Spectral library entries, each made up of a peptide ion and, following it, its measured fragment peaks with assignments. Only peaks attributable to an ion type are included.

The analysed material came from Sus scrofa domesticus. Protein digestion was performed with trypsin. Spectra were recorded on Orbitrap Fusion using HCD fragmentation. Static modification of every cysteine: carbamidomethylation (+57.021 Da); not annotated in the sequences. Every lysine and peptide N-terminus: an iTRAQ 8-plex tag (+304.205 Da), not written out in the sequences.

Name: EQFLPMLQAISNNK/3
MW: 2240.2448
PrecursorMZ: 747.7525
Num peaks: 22
200.10 5 QA internal
201.11 15 PM-CO internal
229.10 28 PM internal
242.15 14 LQ internal
342.18 11 LPM internal
434.25 24 b1
451.32 37 y1
470.24 13 PMLQ internal
562.31 37 b2
565.36 13 y2
679.40 14 y3
681.39 21 a3
709.38 73 b3
749.40 9 y4-NH3
766.43 38 y4
794.47 15 a4
822.46 100 b4
879.52 13 y5
950.55 10 y6
1022.56 5 a6
1050.56 34 b6
1163.64 9 b7
Certainty: 0.99

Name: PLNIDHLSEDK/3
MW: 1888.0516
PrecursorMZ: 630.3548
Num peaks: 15
110.07 100 immonium H
366.18 8 IDH internal
451.31 63 y1
487.35 6 a2
497.78 30 b6(2+)
515.34 19 b2
566.35 16 y2
662.36 6 b9(2+)
678.36 6 y3-NH3
695.38 13 y3
742.48 12 b4
782.42 58 y4
857.50 81 b5
895.50 19 y5
994.56 6 b6
Certainty: 0.99

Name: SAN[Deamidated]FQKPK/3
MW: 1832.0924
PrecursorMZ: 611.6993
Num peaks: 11
305.21 51 whole tag
392.24 38 b1
445.26 11 b2-H2O
451.31 77 y1
463.28 28 b2
548.37 100 y2
578.30 69 b3
628.40 20 y5(2+)
643.37 10 b6(2+)
725.37 14 b4
853.44 16 b5
Certainty: 0.99